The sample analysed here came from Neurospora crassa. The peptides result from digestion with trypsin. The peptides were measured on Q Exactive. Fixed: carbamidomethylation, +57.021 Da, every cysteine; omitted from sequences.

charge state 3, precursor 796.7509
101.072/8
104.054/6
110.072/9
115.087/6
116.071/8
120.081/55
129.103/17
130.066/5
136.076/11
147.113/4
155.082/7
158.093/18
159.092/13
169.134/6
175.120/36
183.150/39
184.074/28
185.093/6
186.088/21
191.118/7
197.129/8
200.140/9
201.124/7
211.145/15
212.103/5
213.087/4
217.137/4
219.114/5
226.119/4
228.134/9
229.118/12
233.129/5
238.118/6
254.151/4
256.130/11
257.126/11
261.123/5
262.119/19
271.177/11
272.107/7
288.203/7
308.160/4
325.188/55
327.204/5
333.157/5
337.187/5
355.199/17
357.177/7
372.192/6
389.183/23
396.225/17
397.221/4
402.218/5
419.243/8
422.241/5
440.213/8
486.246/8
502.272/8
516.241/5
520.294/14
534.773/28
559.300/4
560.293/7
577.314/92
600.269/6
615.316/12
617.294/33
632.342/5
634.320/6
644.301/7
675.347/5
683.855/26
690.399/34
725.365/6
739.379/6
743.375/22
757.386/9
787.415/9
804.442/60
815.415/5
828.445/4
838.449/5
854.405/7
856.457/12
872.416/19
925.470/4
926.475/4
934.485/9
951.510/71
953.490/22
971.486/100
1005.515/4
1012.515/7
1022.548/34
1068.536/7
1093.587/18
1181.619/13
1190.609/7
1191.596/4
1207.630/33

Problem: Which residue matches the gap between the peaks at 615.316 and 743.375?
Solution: Between the peaks lies a gap of 128.059, matching glutamine (Q), for which the residue mass is 128.059.

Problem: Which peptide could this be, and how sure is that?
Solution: VPGTPYQLDPINAAFNIGTMIR - very strong

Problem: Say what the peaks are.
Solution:
m/z 101.07: imm. Q
m/z 104.05: imm. M
m/z 120.08: imm. F
m/z 136.08: imm. Y
m/z 155.08: PG internal
m/z 158.09: y1-NH3
m/z 169.13: a2
m/z 175.12: y1
m/z 183.15: PI-CO internal
m/z 185.09: DP-CO internal
m/z 186.09: NA internal
m/z 191.12: AF-CO internal
m/z 197.13: b2
m/z 200.14: IN-CO internal
m/z 201.12: LD-CO internal
m/z 211.15: PI internal
m/z 213.09: DP internal
m/z 219.11: AF internal
m/z 228.13: IN internal
m/z 229.12: LD internal
m/z 233.13: PY-CO internal
m/z 238.12: PGT-H2O internal
m/z 254.15: b3
m/z 256.13: PGT internal
m/z 257.13: NAA internal
m/z 261.12: PY internal
m/z 262.12: FN internal
m/z 271.18: y2-NH3
m/z 288.20: y2
m/z 325.19: PIN internal
m/z 327.20: a4
m/z 333.16: AFN internal
m/z 337.19: b4-H2O
m/z 355.20: b4
m/z 357.18: QLD internal
m/z 389.18: PYQ internal
m/z 396.23: PINA internal
m/z 402.22: y3-NH3
m/z 419.24: y3
m/z 440.21: DPIN internal
m/z 520.29: y4
m/z 559.30: y5-H2O
m/z 560.29: y5-NH3
m/z 577.31: y5
m/z 615.32: b6
m/z 617.29: PYQLD internal
m/z 644.30: PGTPYQ internal
m/z 690.40: y6
m/z 725.37: b7-H2O
m/z 743.38: b7
m/z 787.42: y7-NH3
m/z 804.44: y7
m/z 838.45: b8-H2O
m/z 856.46: b8
m/z 934.49: y8-NH3
m/z 951.51: y8
m/z 971.49: b9
m/z 1005.52: y9-NH3
m/z 1022.55: y9
m/z 1068.54: b10
m/z 1093.59: y10
m/z 1181.62: b11
m/z 1190.61: y11-NH3
m/z 1207.63: y11

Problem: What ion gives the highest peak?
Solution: The identity of the m/z 971.486 peak is b9: the first 9 residues (VPGTPYQLD), charge 1+.

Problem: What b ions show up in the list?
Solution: b2, b3, b4, b6, b7, b8, b9, b10 and b11.